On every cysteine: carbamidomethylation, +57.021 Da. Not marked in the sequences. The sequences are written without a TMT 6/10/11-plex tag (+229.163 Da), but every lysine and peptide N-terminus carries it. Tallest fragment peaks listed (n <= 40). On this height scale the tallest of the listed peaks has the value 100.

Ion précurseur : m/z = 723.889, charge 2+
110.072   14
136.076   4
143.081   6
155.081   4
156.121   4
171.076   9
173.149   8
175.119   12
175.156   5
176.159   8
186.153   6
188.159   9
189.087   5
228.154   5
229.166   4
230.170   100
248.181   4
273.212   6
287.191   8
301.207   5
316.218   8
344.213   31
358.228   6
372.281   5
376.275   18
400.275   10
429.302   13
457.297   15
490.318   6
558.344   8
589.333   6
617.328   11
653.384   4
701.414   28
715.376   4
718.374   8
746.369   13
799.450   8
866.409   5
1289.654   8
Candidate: NLCEPNNK
Confidence in the match: almost certain
PTMs: only the fixed ones | Chemical formula: C55[13C]8H105N15[15N]2O19S | Calculated monoisotopic mass: 1445.7702 Da | Intensity explained: 59% | Bond coverage: 6 of 7 | Source protein: Serotransferrin (TF, P02787) | Residues: 523-530 | Organism: Homo sapiens | Order not fixed by the main ion series: P5-N6
Identified fragments: 230.170 -> cleaved tag, 316.218 -> a1, 344.213 -> b1, 376.275 -> y1, 429.302 -> a2, 457.297 -> b2, 490.318 -> y2, 589.333 -> a3, 617.328 -> b3, 701.414 -> y4, 715.376 -> precursor-NH3²⁺, 718.374 -> a4, 746.369 -> b4

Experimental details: The biological source of the sample is Homo sapiens. Lenticule stroma pooled, SDT lysis, FASP trypsin digestion, TMT labelling (6 channels), high-pH reversed-phase fractionation; nano-LC C18, Q Exactive positive mode, data-dependent top-10 HCD. Sample details: run type: fraction series; material: corneal stroma tissue (surgical lenticule); clinical group: myopia; tmt channels: low myopia (3 pools) and high myopia (3 pools); fraction: fraction 5. Proteolysis: trypsin. The fragmentation method was HCD, and the measurements were made on Q Exactive.